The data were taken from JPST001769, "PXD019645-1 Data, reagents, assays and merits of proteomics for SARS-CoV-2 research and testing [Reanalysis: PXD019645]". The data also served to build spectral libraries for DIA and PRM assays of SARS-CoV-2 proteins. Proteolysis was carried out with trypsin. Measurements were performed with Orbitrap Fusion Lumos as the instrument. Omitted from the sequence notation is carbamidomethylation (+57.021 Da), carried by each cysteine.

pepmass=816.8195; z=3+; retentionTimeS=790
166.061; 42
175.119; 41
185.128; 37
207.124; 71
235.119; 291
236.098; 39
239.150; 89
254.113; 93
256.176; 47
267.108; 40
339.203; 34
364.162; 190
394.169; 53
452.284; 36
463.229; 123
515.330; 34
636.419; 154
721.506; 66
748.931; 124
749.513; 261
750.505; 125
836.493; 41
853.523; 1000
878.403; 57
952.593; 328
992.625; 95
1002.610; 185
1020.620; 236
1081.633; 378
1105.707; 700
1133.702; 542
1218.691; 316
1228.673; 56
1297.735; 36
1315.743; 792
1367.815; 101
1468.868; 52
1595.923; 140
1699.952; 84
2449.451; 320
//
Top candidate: VRPVALIPSSIPHEVPQILINR (prob. 0.99)
Mods: none | Error: -0.4 ppm | Share of listed intensity explained: 84%
Peak assignments:
y1	175.12
internal AL	185.13
internal PH-CO	207.12
internal PH	235.12
b2-NH3	239.15
b2	256.18
internal HE	267.11
internal PQI	339.20
internal PHE	364.16
internal PQIL	452.28
internal PHEV	463.23
y4	515.33
b6	636.42
b14++	748.93
y7-NH3	836.49
y7	853.52
y8	952.59
a10	992.63
b10-H2O	1002.61
b10	1020.62
y9	1081.63
a11	1105.71
b11	1133.70
y10	1218.69
y11-H2O	1297.74
y11	1315.74
b13	1367.82
b15	1595.92
y15	1699.95